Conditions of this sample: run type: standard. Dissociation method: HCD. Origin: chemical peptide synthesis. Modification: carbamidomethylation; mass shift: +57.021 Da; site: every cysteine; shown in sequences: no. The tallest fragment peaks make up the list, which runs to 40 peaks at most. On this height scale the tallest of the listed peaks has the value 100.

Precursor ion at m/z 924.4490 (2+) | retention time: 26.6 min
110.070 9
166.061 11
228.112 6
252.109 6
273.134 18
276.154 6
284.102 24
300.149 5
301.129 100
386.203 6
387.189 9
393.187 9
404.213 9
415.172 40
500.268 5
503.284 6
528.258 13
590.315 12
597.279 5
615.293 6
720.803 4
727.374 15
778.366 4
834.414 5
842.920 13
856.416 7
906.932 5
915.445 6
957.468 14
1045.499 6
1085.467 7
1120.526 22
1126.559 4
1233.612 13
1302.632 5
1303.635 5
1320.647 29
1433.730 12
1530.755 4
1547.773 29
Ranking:
  YHNLSLYTEHSVQEK: very strong, 99%
Modified residues: none
Precursor mass error: -0.8 ppm
Share of listed intensity explained: 83%
Backbone bonds with an ion: 13 of 14
Observed mass: 1846.883 Da
Identified fragments:
110.070 9 immonium H
166.061 11 none
228.112 6 none
252.109 6 int. HN
273.134 18 a2
276.154 6 y2
284.102 24 none
300.149 5 none
301.129 100 b2
386.203 6 y3-H2O
387.189 9 y3-NH3
393.187 9 none
404.213 9 y3
415.172 40 b3
500.268 5 none
503.284 6 y4
528.258 13 b4
590.315 12 y5
597.279 5 b5-H2O
615.293 6 b5
720.803 4 none
727.374 15 y6
778.366 4 b13-NH3++
834.414 5 y14-NH3++
842.920 13 y14++
856.416 7 y7
906.932 5 none
915.445 6 p-H2O++
957.468 14 y8
1045.499 6 none
1085.467 7 none
1120.526 22 y9
1126.559 4 none
1233.612 13 y10
1302.632 5 y11-H2O
1303.635 5 y11-NH3
1320.647 29 y11
1433.730 12 y12
1530.755 4 y13-NH3
1547.773 29 y13